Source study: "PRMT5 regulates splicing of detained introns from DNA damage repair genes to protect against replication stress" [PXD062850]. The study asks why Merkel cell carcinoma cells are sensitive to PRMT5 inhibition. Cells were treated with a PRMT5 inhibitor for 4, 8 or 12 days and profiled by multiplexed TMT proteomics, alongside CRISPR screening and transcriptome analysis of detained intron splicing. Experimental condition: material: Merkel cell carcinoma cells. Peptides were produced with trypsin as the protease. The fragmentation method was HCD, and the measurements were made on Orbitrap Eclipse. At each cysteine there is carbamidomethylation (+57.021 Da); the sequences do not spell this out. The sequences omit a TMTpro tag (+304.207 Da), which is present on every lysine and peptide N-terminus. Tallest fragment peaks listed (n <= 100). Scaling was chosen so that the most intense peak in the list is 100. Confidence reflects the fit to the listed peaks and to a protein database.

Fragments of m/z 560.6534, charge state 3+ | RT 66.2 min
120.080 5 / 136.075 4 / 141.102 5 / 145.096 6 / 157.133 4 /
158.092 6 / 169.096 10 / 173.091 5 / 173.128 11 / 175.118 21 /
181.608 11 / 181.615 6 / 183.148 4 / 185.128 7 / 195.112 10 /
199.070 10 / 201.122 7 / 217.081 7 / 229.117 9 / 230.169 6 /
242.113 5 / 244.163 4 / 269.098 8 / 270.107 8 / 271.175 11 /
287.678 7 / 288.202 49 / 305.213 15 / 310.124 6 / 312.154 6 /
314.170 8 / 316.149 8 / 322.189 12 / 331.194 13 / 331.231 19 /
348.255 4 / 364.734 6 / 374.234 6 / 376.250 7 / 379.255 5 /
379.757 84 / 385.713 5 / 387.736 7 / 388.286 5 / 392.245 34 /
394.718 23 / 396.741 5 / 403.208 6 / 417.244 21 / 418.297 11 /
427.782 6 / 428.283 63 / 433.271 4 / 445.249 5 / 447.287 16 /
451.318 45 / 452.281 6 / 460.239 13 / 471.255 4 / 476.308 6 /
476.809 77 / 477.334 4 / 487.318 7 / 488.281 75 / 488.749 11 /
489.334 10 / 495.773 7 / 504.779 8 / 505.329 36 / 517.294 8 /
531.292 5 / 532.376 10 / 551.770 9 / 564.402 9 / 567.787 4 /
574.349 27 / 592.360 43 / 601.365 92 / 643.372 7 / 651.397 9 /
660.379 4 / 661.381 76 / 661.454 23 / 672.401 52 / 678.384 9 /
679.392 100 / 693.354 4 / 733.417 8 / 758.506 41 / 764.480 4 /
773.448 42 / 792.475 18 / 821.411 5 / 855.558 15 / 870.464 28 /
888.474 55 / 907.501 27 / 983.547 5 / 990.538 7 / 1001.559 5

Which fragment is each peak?
y1 at 175.118, y2 at 288.202, y3 at 417.244, y4 at 488.281, y5 at 601.365, y6 at 672.401, y7 at 773.448, y8 at 888.474, y9 at 1001.559, b1 at 392.245, b2 at 505.329, b3 at 592.360, b4 at 679.392, b5 at 792.475, b6 at 907.501, y1-NH3 at 158.092, y2-NH3 at 271.175, y4-NH3 at 471.255, y8-H2O at 870.464, y9-H2O at 983.547, b2-H2O at 487.318, b3-H2O at 574.349, b4-H2O at 661.381, b7-H2O at 990.538, a2 at 477.334, a4 at 651.397, a5 at 764.480, int(TA-CO) at 145.096, int(AL-CO) at 157.133, int(TA) at 173.091, int(LS-CO) at 173.128, int(AL) at 185.128, int(DT-H2O) at 199.070, int(LS) at 201.122, int(DT) at 217.081, int(LD) at 229.117, int(LAE) at 314.170, int(SLD) at 316.149, whole tag at 305.213

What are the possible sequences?
SLSSLDTALAELR (confident)

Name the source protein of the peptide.
Bargin (BARGIN, Q6ZT62), residues 249 to 261 (not unique: other genes encoding it, 1).

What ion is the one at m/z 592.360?
m/z 592.360 corresponds to b3, i.e. the first 3 residues (SLS), charge 1+.